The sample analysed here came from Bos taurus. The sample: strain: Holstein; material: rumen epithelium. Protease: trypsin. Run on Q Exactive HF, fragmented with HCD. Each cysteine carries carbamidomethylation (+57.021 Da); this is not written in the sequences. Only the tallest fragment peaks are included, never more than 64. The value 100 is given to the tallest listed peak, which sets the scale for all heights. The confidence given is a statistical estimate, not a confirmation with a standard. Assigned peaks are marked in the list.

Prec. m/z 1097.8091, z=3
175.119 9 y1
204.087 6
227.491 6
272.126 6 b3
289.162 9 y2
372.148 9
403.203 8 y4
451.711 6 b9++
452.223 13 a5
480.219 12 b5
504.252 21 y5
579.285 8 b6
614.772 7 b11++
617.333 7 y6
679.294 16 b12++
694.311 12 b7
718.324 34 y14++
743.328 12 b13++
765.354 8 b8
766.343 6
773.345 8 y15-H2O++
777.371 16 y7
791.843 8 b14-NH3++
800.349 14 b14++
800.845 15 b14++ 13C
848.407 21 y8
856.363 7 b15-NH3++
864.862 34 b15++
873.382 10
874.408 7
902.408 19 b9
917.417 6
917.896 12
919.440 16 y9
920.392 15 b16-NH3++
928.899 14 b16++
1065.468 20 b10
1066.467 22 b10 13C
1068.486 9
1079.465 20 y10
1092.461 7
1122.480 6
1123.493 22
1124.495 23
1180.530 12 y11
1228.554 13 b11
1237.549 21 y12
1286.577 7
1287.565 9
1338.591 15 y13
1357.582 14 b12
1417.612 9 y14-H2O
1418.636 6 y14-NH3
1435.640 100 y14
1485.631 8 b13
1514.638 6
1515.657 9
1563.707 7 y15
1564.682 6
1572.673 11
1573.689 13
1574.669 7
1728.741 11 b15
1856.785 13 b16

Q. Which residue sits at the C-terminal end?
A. Arginine [R].

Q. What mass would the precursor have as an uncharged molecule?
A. From (m/z − 1.00728) × 3 we get 3290.405 Da.

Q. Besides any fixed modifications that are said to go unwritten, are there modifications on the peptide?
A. No modifications to list.

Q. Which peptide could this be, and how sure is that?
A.
#1 AAEAHVDAHYYEQNEQPTGTCAACITGGNR | 0.99